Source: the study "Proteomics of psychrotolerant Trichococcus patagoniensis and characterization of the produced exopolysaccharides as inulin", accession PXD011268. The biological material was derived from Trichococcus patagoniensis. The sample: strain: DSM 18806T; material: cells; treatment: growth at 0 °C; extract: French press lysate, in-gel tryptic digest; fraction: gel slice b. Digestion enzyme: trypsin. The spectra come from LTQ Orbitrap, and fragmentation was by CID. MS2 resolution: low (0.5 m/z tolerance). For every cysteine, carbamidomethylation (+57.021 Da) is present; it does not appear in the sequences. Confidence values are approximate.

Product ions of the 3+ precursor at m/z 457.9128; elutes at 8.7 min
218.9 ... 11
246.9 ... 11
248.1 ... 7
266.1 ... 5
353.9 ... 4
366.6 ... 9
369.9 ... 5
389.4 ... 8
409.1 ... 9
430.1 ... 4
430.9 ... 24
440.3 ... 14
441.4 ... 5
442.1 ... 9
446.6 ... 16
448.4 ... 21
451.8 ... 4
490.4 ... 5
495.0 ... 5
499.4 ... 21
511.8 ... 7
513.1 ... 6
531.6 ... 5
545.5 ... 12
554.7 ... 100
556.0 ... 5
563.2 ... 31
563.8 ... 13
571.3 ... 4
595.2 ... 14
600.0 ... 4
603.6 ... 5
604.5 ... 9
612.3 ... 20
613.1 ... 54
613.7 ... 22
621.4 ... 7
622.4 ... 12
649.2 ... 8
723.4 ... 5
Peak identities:
595.2: y5
723.4: y6 +K
430.9: y7++ +H
499.4: y8++ +H
563.2: y9++ +Q
246.9: b2 +FV
649.2: b5 +QHH
613.7: b10++
495.0: b4-NH3
218.9: a2
409.1: y10+++ or b10+++
Proposed peptide: FVQHHKATFEK, very strong, 99%
PTMs: none | Share of listed intensity explained: 30% | Backbone bonds with an ion: 6 of 10 | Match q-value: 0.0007 | Protein match: ATP-dependent RNA helicase DbpA (dbpA, A0A2T5IB93) | Protein's organism: Trichococcus patagoniensis